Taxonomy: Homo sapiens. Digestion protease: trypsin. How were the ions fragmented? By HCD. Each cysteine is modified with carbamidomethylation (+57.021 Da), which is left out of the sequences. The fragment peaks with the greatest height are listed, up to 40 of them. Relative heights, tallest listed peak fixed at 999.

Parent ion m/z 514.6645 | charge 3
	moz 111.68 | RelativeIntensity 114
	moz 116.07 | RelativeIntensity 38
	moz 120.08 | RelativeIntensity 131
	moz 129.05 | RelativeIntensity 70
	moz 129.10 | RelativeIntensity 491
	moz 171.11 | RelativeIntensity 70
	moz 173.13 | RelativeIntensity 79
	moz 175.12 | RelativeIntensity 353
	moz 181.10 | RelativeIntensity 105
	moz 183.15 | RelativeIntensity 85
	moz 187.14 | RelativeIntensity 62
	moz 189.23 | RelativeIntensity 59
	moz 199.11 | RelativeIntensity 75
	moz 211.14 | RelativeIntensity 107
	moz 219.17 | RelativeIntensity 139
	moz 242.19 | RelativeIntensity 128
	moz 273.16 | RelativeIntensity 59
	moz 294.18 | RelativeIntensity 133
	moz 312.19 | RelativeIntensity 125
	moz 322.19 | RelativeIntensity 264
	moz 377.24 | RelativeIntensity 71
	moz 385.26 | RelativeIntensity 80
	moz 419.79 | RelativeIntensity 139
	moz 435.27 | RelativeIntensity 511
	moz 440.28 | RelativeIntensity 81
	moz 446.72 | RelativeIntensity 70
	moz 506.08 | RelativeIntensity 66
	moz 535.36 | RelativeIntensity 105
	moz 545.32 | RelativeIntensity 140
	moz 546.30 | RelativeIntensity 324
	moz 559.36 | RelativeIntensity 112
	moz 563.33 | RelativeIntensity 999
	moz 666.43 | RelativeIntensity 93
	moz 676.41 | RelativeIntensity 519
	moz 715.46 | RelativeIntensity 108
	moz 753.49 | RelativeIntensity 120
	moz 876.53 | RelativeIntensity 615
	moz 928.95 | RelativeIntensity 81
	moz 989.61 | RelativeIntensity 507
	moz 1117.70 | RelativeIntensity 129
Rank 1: IPTLKISLIQIFR - 99%
Modified residues: none; Calculated monoisotopic mass: 1540.9705 Da; Error: +0.8 ppm; Bond coverage: 11 of 12; Protein match: Pre-mRNA-processing-splicing factor 8 (PRPF8, Q6P2Q9); Position in protein: 1566-1578; Species: Homo sapiens
Annotated peaks: 120.08: imm F, 171.11: internal PT-CO, 175.12: y1, 181.10: internal PT-H2O, 183.15: a2, 199.11: internal PT, 211.14: b2, 242.19: internal LK, 294.18: b3-H2O, 312.19: b3, 322.19: y2, 377.24: b7++, 435.27: y3, 440.28: internal PTLK, 535.36: b5-H2O, 546.30: y4-NH3, 559.36: y9++, 563.33: y4, 676.41: y5, 753.49: b7, 876.53: y7, 989.61: y8, 1117.70: y9